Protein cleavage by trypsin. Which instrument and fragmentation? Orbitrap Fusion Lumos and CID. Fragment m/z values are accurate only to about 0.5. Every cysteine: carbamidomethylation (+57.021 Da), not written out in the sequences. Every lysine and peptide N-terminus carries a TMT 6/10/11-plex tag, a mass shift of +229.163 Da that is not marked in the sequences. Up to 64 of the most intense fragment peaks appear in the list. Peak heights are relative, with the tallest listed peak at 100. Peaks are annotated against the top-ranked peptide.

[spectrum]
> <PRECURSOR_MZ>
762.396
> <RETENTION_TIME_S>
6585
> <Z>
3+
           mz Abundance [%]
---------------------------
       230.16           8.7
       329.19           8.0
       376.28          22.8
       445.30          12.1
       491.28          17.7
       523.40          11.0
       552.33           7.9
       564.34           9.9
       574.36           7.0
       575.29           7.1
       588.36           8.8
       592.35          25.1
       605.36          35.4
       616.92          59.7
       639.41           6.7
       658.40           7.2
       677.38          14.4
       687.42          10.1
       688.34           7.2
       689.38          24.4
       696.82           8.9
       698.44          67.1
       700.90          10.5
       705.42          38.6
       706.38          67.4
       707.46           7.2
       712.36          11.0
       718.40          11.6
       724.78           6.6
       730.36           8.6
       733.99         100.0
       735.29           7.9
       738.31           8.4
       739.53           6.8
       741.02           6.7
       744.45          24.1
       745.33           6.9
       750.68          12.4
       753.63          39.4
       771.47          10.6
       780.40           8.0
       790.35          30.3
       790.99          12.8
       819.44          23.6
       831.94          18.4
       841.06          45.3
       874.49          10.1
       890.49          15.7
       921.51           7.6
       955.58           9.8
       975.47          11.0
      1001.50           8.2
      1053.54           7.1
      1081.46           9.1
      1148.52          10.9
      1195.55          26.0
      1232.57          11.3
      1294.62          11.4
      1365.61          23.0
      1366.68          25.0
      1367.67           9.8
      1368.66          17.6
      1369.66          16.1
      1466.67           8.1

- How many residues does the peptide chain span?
  It has 16 residues.

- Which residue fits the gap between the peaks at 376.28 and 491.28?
  The gap is 115.00, which matches aspartate (D), residue mass 115.03.

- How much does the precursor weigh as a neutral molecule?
  Neutral mass = 3 × (m/z − 1.00728) = 2284.166 Da.

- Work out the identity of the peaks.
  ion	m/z
b1	329.19
y1	376.28
y2	491.28
b8++	552.33
y3-NH3	588.36
y3	605.36
b9++	616.92
b4	658.40
y4-NH3 or b10-H2O++	689.38
b10++	698.44
y4	706.38
y4 isotope	707.46
b11-H2O++	724.78
b11++	733.99
b5	771.47
b12++	790.35
y5	819.44
b13-H2O++	831.94
b13++	841.06
y6	890.49
b15++	955.58
b7	975.47
y7	1053.54
b9	1232.57
b11	1466.67

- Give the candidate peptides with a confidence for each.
  VAEELGM(+15.99)QEYAITNDK
Confidence in the match: almost certain, 99%
Could also be: none close

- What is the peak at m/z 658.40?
  m/z 658.40 is assigned as b4, that is, the first 4 residues (VAEE), charge 1+.

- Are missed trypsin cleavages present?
  No missed cleavages.

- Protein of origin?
  Ribonuclease 3 (DROSHA, Q9NRR4), residues 1190 to 1205.

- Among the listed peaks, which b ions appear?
  b1, b4, b5, b7, b8, b9, b10, b11, b12, b13 and b15.